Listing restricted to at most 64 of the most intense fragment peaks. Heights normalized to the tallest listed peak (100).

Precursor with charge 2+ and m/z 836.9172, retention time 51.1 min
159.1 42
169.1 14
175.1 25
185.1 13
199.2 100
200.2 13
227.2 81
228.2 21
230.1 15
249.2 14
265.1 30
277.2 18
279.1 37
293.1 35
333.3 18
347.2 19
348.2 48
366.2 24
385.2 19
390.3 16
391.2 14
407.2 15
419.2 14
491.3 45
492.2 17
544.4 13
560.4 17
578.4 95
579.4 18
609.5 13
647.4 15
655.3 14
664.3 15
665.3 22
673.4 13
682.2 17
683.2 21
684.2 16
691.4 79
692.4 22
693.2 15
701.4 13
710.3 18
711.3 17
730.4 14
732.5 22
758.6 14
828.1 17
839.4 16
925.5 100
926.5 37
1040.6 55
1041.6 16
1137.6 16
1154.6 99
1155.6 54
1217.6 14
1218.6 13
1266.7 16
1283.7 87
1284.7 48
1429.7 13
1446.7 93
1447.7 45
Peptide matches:
  LLYENDSFLSGTSAR 0.99
Modifications: none
Molecular formula: C73H113N19O26
Monoisotopic mass: 1671.8104 Da
Error: +5.6 ppm
Matched intensity: 64%
Ion assignments:
159.1 42 n/a
169.1 14 n/a
175.1 25 y1
185.1 13 n/a
199.2 100 a2
200.2 13 n/a
227.2 81 b2
228.2 21 n/a
230.1 15 n/a
249.2 14 n/a
265.1 30 n/a
277.2 18 n/a
279.1 37 n/a
293.1 35 n/a
333.3 18 y3
347.2 19 n/a
348.2 48 n/a
366.2 24 n/a
385.2 19 n/a
390.3 16 b3
391.2 14 n/a
407.2 15 n/a
419.2 14 n/a
491.3 45 y5
492.2 17 y5 isotope
544.4 13 n/a
560.4 17 y6-H2O
578.4 95 y6
579.4 18 y6 isotope
609.5 13 n/a
647.4 15 n/a
655.3 14 n/a
664.3 15 n/a
665.3 22 n/a
673.4 13 y7-H2O
682.2 17 n/a
683.2 21 n/a
684.2 16 n/a
691.4 79 y7
692.4 22 y7 isotope
693.2 15 n/a
701.4 13 n/a
710.3 18 n/a
711.3 17 n/a
730.4 14 b6-H2O
732.5 22 n/a
758.6 14 n/a
828.1 17 precursor-H2O++
839.4 16 n/a
925.5 100 y9
926.5 37 y9 isotope
1040.6 55 y10
1041.6 16 y10 isotope
1137.6 16 y11-NH3
1154.6 99 y11
1155.6 54 y11 isotope
1217.6 14 n/a
1218.6 13 n/a
1266.7 16 y12-NH3
1283.7 87 y12
1284.7 48 y12 isotope
1429.7 13 y13-NH3
1446.7 93 y13
1447.7 45 y13 isotope

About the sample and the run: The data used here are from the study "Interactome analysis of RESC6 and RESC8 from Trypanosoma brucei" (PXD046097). The sample was taken from Trypanosoma brucei. Sample details: strain: procyclic form 29-13; material: mitochondrial extract; extract: streptavidin pulldown of biotinylated proteins; genotype: RESC8-TurboID, RESC14 RNAi. Proteolysis: trypsin. Fragment spectra were generated by HCD and measured on Orbitrap Fusion Lumos. The fragment scans are low resolution (about ±0.5 m/z).